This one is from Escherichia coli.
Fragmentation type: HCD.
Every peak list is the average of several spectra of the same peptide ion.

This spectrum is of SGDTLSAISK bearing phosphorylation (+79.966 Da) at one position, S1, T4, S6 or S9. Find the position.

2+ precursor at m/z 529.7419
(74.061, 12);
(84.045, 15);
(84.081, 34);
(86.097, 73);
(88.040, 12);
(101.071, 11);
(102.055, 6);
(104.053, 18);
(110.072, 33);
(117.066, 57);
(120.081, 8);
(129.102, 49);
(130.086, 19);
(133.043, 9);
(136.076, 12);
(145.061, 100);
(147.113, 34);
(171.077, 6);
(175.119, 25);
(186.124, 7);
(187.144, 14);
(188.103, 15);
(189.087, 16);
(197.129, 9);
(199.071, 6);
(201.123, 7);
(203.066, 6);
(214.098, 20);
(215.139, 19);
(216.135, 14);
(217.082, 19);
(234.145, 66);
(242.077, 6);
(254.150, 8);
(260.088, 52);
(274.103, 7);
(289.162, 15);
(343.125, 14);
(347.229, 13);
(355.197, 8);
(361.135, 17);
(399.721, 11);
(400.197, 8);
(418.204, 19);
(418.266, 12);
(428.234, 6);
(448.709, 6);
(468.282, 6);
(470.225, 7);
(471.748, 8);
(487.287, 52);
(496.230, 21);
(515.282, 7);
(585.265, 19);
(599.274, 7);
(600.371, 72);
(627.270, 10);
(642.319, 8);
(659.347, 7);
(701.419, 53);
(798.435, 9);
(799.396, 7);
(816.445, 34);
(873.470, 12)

The ion evidence from b4 at 361.135 and y5 at 585.265 matches a modified S6 and not a modification on T4. A modification at S6 accounts for y2 at 234.145, y3 at 347.229 and y4 at 418.266, whereas one at S9 does not. b2 at 145.061, b3 at 260.088 and y5 at 585.265: consistent with S6, not with S1. With the modification at S6, the peptide reads SGDTLS[+79.9663]AISK.

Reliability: 0.99
Ions assigned: 145.061 [b2] | 86.097 [Imm-L/I] | 600.371 [y6-H3PO4] | 234.145 [y2] | 117.066 [a2] | 701.419 [y7-H3PO4] | 260.088 [b3] | 487.287 [y5-H3PO4] | 129.102 [y1-H2O] | 816.445 [y8-H3PO4] | 84.081 [Imm-K-NH3] | 147.113 [y1] | 215.139 [int TL] | 217.082 [int DT] | 585.265 [y5] | 130.086 [y1-NH3] | 361.135 [b4] | 189.087 [int DT-CO] | 187.144 [int TL-CO] | 216.135 [y2-H2O] | 343.125 [b4-H2O] | 347.229 [y3] | 873.470 [y9-H3PO4] | 74.061 [Imm-T] | 88.040 [Imm-D] | 418.266 [y4] | 197.129 [int TL-H2O] | 400.197 [y7 2+] | 274.103 [int GDT] | 201.123 [int IS] | 799.396 [y7] | 199.071 [int DT-H2O] | 242.077 [b3-H2O] | 448.709 [y8-H2O 2+]